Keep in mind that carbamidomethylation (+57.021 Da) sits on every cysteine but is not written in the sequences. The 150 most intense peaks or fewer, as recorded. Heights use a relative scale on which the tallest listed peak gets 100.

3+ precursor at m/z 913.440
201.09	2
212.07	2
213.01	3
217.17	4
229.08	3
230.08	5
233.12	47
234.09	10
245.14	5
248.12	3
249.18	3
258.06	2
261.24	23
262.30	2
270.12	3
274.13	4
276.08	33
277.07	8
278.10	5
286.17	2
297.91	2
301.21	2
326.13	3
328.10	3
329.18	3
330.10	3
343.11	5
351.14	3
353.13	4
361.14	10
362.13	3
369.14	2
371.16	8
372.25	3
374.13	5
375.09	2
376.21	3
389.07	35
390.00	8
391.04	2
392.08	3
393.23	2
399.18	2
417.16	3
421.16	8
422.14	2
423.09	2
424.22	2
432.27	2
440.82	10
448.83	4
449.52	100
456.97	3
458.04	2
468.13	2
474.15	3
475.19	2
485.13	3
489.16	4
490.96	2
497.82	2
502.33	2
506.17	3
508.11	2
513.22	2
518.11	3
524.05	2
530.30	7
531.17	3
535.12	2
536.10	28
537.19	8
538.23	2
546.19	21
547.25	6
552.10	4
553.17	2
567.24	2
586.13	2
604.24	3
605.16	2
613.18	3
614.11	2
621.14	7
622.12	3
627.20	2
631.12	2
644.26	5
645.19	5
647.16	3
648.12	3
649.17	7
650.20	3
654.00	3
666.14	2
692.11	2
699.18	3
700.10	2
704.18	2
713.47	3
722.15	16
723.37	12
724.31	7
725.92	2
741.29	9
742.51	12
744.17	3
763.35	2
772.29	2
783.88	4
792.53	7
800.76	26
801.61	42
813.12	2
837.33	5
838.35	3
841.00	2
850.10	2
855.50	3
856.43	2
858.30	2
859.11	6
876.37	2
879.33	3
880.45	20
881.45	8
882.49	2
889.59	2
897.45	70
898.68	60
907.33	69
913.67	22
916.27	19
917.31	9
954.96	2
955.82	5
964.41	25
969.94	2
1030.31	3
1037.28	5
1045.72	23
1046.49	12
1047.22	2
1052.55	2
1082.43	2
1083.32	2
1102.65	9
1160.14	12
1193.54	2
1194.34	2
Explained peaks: 530.30 -> y4, 897.45 -> y7, 722.15 -> y12++, 964.41 -> y17++, 1045.72 -> y18++, 261.24 -> b2, 421.16 -> b3, 536.10 -> b4, 880.45 -> y7-NH3, 233.12 -> a2, 449.52 -> y11+++ or y7++, 800.76 -> y14++ or y6, 422.14 -> b3 isotope, 531.17 -> y4 isotope, 537.19 -> b4 isotope, 881.45 -> y7-NH3 isotope
Putative peptide: FICDIYNPDGTPFEGDPRNNLKR (secure)
Intensity explained: 35%
Cleavages seen: 8 of 22
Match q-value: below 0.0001
Neutral mass: 2737.298 Da

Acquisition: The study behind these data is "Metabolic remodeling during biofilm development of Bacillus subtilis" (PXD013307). Taxon: Bacillus subtilis subsp. subtilis NCIB 3610 = ATCC 6051 = DSM 10. Enzyme used for proteolysis: trypsin. Peptide fragmentation: HCD. Fragments were measured at unit resolution, so match them within 0.5 m/z.